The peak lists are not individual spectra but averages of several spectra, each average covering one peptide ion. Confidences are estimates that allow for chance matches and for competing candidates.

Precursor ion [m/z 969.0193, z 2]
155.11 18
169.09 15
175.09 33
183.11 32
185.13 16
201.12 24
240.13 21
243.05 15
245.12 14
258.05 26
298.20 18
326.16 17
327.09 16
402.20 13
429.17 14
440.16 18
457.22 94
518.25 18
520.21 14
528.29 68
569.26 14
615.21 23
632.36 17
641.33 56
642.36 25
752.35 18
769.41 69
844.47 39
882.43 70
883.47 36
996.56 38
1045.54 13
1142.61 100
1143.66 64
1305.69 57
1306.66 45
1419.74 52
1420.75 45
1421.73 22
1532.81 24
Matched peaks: {"175.09": "y1 +R", "457.22": "y4 +GPQ", "528.29": "y5 +A", "641.33": "y6 +L", "769.41": "y7 +Q", "882.43": "y8 +L", "1142.61": "y10 +FL", "1305.69": "y11 +Y", "1419.74": "y12 +N", "1532.81": "y13 +L", "258.05": "b3 +VAS", "518.25": "b5 +M[+15.9949]L", "632.36": "b6 +N", "440.16": "y4-NH3", "752.35": "y7-NH3", "240.13": "b3-H2O", "615.21": "b6-NH3", "642.36": "y6+i", "883.47": "y8+i", "1143.66": "y10+i", "1306.66": "y11+i", "1420.75": "y12+i"}
Peptide: VASM[+15.9949]LNYFLLQLAGPQR (prob. 99%)
Modifications: oxidation on M4; Theoretical neutral mass: 1936.0241 Da; Explained intensity: 73%

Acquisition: Organism of origin: Zea mays. Acquired with HCD fragmentation. MS2 resolution: low (0.5 m/z tolerance).